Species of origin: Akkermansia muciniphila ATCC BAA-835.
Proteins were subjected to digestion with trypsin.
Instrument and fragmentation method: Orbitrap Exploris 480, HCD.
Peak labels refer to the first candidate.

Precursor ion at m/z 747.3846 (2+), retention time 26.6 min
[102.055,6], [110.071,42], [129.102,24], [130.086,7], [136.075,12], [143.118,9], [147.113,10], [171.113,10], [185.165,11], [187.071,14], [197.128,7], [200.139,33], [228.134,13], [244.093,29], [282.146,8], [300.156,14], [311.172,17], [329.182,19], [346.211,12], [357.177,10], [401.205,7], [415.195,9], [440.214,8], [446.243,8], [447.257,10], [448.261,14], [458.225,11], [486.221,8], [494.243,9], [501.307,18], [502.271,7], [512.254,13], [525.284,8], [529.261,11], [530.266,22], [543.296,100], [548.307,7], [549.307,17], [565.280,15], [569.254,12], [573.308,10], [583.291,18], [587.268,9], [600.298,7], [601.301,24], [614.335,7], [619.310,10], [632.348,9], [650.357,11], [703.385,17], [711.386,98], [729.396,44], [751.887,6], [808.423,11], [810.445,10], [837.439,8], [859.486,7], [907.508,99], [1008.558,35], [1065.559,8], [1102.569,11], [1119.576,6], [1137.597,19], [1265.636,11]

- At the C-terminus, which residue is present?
  It is lysine (K).

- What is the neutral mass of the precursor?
  A neutral mass of 1492.755 Da follows from (m/z − 1.00728) × 2.

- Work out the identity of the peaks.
    102.055 E immonium
  129.102 y1-H2O
  130.086 y1-NH3
  143.118 int. GL-CO
  147.113 y1
  171.113 int. GL
  187.071 b2
  197.128 int. PV
  244.093 b3
  282.146 int. GLE-H2O
  300.156 int. GLE
  329.182 a4
  357.177 b4
  401.205 int. GLET
  446.243 y4
  458.225 a5
  486.221 b5
  543.296 y5
  565.280 int. PAPPAM
  569.254 b6-H2O
  587.268 b6
  614.335 y6
  711.386 y7
  907.508 y9
  1008.558 y10
  1119.576 y11-H2O
  1137.597 y11

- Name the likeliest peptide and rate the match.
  {"ADGLETPVPAPPAMK": "99%"}

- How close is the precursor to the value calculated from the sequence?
  A theoretical m/z of 747.3871 puts the error at -3.3 ppm.

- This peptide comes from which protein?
  Uncharacterized protein (Amuc_1656, B2UM31), residues 182 to 196.

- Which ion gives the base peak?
  m/z 543.296 is assigned as y5, that is, the last 5 residues (PPAMK), charge 1+.

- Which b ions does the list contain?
  b2, b3, b4, b5 and b6.